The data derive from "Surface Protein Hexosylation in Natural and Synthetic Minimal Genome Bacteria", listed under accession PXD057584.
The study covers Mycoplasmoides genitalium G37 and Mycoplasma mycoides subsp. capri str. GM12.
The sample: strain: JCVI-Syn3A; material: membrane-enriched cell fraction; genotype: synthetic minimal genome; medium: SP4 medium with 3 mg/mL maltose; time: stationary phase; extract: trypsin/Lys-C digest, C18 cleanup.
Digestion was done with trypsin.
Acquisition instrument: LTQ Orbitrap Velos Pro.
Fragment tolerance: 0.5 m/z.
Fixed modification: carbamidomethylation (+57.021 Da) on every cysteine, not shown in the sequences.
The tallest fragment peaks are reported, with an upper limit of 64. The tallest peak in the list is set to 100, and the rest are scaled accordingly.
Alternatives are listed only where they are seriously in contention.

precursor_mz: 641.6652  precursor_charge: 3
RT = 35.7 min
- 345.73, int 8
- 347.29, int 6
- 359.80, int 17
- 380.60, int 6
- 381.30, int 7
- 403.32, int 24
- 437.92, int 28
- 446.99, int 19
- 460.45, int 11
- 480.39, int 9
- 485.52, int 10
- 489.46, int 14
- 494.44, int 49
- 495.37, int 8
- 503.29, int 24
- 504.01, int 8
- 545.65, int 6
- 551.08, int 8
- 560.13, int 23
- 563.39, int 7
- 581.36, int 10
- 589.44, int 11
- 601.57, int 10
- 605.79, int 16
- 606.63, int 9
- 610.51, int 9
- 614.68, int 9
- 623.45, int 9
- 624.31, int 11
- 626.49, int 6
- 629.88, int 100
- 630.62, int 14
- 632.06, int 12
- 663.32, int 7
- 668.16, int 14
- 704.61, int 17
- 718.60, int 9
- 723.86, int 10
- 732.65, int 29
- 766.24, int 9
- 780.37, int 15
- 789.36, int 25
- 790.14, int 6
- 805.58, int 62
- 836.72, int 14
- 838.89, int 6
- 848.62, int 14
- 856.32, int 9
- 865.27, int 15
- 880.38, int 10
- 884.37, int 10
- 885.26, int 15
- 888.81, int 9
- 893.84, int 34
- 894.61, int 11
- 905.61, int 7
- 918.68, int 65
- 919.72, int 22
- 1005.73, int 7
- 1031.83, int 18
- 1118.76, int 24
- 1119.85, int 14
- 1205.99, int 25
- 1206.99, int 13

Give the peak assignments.
y_3 +LSK (347.29) | y_4 +I (460.45) | y_5 +E (589.44) | y_6 +D (704.61) | y_8 +IT (918.68) | y_9 +I (1031.83) | y_11 +SS (1205.99) | y_16^2+ (865.27) | y_17^2+ +G (893.84) | b_4 (381.30) | b_5 +I (494.44) | b_6 +S (581.36) | b_7 +H (718.60) | b_9^2+ +SS (446.99) | b_10 +I (1005.73) | b_12^2+ +IT (610.51) | b_13^2+ +D (668.16) | b_14^2+ +E (732.65) | b_15^2+ +I (789.36) | b_6-H2O (563.39) | b_9-H2O^2+ (437.92) | b_12-H2O^2+ (601.57) | b_8^2+ or y_7^2+ (403.32) | b_11-H2O^2+ or y_10-H2O^2+ (551.08) | y_10^2+ or b_11^2+ (560.13) | y_7 or b_8 (805.58) | y_15^2+ or b_16-H2O^2+ (836.72) | b_11 or y_10 (1118.76) | b_5 isotope (495.37) | y_8 isotope (919.72) | y_11 isotope (1206.99)

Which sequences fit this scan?
HGGEISHSSIITDEILSK
Match confidence: 0.99

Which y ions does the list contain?
y3, y4, y5, y6, y8, y9, y11, y16 and y17.

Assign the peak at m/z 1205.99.
What appears at m/z 1205.99 is y_11, namely the last 11 residues (SSIITDEILSK), charge 1+.

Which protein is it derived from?
Acetate kinase (ackA, Q6MTX5, Mycoplasma mycoides), residues 90 to 107.

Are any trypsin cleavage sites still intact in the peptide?
Missed sites: 0.